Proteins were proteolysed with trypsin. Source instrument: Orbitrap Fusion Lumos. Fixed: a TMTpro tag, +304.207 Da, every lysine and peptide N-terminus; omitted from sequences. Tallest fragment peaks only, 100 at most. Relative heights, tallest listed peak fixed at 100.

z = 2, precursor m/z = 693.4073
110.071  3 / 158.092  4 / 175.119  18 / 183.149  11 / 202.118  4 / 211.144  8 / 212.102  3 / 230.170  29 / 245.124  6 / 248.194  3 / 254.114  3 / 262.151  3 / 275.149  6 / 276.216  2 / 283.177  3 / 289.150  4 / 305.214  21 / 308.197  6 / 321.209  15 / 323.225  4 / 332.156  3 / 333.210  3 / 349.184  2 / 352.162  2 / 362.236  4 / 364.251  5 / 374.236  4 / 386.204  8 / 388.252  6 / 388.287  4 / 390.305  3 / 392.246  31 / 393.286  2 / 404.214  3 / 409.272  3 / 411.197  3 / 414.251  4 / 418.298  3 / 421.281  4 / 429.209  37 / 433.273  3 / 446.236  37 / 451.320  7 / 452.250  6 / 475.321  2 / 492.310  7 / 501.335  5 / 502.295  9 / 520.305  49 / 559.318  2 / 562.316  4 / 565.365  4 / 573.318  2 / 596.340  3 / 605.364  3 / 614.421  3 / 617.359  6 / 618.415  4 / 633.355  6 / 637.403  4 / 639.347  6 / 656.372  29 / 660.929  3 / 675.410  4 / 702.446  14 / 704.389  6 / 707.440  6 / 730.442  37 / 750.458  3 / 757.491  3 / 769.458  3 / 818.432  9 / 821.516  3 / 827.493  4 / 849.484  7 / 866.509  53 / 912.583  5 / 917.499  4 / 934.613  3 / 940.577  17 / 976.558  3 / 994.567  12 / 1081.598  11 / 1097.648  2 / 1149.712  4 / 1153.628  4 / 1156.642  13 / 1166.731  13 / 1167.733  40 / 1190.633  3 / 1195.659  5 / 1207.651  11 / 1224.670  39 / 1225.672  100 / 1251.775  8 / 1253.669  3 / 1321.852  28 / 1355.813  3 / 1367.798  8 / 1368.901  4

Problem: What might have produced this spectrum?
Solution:
1. SQPLPIPSSR, probability 0.99

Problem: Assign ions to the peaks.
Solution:
175.119 y1
262.151 y2
349.184 y3
446.236 y4
559.318 y5
656.372 y6
769.458 y7
866.509 y8
994.567 y9
392.246 b1
520.305 b2
617.359 b3
730.442 b4
827.493 b5
940.577 b6
158.092 y1-NH3
245.124 y2-NH3
332.156 y3-NH3
429.209 y4-NH3
639.347 y6-NH3
849.484 y8-NH3
976.558 y9-H2O
502.295 b2-H2O
364.251 a1
492.310 a2
702.446 a4
912.583 a6
308.197 internal-PLP
421.281 internal-PLPI
605.364 internal-PLPIPS
305.214 cleaved tag

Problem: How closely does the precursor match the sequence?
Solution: Error +0.1 ppm vs. calculated m/z 693.4072.

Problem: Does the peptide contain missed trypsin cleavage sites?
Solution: The peptide contains none.

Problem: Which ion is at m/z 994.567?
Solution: The ion at m/z 994.567 is y9, corresponding to the last 9 residues (QPLPIPSSR), charge 1+.

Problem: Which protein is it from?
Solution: Growth factor receptor-bound protein 7 (Grb7, Q03160), residues 42 to 51.